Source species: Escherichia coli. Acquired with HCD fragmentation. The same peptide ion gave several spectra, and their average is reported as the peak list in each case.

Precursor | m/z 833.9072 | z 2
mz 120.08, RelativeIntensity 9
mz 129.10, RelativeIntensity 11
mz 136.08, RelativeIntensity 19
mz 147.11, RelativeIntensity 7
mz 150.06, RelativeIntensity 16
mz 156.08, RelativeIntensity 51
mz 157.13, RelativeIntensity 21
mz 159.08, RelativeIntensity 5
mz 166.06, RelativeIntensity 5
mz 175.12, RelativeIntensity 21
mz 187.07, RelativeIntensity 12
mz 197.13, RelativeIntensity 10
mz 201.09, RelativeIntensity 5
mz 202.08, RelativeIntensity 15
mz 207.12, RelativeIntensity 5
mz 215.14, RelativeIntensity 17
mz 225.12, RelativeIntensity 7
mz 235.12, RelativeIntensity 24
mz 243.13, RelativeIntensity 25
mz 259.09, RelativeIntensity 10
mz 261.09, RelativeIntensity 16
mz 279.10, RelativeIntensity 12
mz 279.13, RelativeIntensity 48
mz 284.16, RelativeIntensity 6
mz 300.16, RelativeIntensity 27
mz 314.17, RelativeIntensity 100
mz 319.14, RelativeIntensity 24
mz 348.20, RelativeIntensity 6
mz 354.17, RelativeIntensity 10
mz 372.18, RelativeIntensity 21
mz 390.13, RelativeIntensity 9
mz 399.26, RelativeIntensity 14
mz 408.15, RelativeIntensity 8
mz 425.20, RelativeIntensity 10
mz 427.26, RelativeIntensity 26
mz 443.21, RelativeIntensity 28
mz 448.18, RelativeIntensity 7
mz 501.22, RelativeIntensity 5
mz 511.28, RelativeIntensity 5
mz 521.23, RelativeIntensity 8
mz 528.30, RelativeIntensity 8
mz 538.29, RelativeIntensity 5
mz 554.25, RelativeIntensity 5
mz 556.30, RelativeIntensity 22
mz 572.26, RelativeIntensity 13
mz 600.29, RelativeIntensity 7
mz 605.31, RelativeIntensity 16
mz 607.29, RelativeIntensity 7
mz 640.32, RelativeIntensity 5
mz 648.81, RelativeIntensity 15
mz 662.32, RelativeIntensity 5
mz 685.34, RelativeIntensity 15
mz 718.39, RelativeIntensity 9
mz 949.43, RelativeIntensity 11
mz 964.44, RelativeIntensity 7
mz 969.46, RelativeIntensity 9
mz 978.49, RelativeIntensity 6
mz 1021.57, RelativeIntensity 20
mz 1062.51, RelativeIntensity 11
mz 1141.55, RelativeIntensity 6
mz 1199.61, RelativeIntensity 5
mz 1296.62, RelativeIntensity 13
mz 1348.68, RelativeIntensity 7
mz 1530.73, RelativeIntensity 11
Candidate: DALAPHISAETIEYH
Probability: 99%
Chemical formula: C74H111N19O25 | Monoisotopic mass: 1665.7999 Da | Matched intensity: 27% | Protein's organism: Escherichia coli | Residues the ladder does not order: D1-A2, S8-E10, T11-I12
What each peak is: 156.08 -> y1; 300.16 -> b3; 319.14 -> y2; 136.08 -> immonium Y; 605.31 -> b6; 648.81 -> y11^2; 1296.62 -> y11; 187.07 -> b2; 949.43 -> y8; 1062.51 -> y9; 718.39 -> b7; 448.18 -> y3; 1348.68 -> b13; 600.29 -> y10^2; 348.20 -> int PHI; 662.32 -> y5; 159.08 -> a2